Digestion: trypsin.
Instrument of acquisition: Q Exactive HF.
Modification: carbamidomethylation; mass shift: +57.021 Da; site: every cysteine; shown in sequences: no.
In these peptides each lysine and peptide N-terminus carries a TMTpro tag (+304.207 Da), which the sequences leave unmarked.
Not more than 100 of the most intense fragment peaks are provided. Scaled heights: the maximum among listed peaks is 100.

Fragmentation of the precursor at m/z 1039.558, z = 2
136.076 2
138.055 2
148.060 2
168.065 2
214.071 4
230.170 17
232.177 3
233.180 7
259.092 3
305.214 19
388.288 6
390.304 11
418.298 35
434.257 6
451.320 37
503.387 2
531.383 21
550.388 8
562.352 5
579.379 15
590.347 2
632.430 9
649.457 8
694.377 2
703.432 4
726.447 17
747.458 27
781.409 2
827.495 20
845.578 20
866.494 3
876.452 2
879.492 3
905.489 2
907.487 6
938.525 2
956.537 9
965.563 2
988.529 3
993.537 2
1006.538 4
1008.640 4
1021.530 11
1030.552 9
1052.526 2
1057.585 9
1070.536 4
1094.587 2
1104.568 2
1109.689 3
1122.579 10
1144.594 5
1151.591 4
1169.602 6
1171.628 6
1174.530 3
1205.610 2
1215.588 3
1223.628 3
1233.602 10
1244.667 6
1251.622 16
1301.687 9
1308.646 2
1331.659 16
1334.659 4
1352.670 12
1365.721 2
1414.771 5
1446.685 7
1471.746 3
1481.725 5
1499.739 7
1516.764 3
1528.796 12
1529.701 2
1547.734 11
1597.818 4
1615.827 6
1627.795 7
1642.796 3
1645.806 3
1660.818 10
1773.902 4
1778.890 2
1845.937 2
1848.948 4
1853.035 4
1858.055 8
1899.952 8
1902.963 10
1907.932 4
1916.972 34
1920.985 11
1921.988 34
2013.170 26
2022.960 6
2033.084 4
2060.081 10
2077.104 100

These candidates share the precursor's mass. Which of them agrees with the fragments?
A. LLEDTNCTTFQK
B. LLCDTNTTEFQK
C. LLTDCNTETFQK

Best fit: C

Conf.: confident
Peak labels:
mz,ion
305.21,cleaved tag
390.30,a1
418.30,b1
451.32,y1
503.39,a2
531.38,b2
562.35,y2-NH3
579.38,y2
632.43,b3
726.45,y3
747.46,b4
827.50,y4
879.49,a5
907.49,b5
938.53,y5-H2O
956.54,y5
993.54,a6
1021.53,b6
1030.55,p-H2O 2+
1057.59,y6
1094.59,a7
1104.57,b7-H2O
1122.58,b7
1171.63,y7
1223.63,a8
1233.60,b8-H2O
1251.62,b8
1331.66,y8
1334.66,b9-H2O
1352.67,b9
1446.69,y9
1471.75,a10
1481.73,b10-H2O
1499.74,b10
1547.73,y10
1627.80,b11
1642.80,y11-H2O
1660.82,y11
Looks chimeric with: EM[Oxidation]LSSTTYPVVVK (2+, m/z 1039.59): y2 550.39, y3 649.46, b3 694.38, b4 781.41, y5 845.58, y6 1008.64, b7 1070.54, y7 1109.69, b11 1528.80